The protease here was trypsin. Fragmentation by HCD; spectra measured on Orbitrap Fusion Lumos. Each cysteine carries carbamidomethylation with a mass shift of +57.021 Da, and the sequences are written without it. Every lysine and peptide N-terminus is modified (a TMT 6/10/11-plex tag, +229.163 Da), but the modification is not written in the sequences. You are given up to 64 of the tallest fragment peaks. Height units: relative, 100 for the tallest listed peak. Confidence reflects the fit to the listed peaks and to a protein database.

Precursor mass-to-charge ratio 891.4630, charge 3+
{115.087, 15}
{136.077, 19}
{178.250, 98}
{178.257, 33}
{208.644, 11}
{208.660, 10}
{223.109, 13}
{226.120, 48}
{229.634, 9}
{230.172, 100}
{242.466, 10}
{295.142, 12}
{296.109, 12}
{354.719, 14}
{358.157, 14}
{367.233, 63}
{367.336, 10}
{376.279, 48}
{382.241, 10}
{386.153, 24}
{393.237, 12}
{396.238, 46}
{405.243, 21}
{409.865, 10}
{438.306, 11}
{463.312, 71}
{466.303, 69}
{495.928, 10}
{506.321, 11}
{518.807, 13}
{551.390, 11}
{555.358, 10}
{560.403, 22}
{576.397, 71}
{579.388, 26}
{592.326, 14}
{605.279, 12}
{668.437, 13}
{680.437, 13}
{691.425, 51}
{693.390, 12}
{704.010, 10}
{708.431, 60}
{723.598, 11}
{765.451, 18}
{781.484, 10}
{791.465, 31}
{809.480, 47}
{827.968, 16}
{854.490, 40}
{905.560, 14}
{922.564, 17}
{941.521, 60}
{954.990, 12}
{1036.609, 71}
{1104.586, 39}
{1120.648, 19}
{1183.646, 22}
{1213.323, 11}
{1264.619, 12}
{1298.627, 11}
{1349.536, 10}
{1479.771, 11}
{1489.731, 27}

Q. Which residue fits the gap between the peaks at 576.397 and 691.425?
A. The two peaks differ by 115.028; this matches aspartate (D), residue mass 115.027.

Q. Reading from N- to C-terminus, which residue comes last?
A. Lysine (K)

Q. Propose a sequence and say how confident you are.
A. HVLETLNM(ox)PQCYSYDLSK
Certainty: 99%
Competing matches: none

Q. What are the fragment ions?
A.
376.28: y1+
463.31: y2+
576.40: y3+
691.43: y4+
854.49: y5+
941.52: y6+
1104.59: y7+
1264.62: y8+
1489.73: y10+
367.23: b1+
466.30: b2+
579.39: b3+
708.43: b4+
354.72: b4++
809.48: b5+
405.24: b5++
922.56: b6+
1036.61: b7+
518.81: b7++
1183.65: b8+
592.33: b8++
791.47: b5-H2O+
396.24: b5-H2O++
438.31: a2+
551.39: a3+
680.44: a4+
781.48: a5+
226.12: int PQ
386.15: int PQC
136.08: immonium Y
230.17: intact tag

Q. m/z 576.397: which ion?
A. m/z 576.397 represents y3+, namely the last 3 residues (LSK), charge 1+.

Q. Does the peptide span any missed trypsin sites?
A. There are none.

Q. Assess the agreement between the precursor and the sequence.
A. The deviation from the calculated m/z of 891.4537 is +10.5 ppm.

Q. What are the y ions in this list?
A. y1, y2, y3, y4, y5, y6, y7, y8 and y10.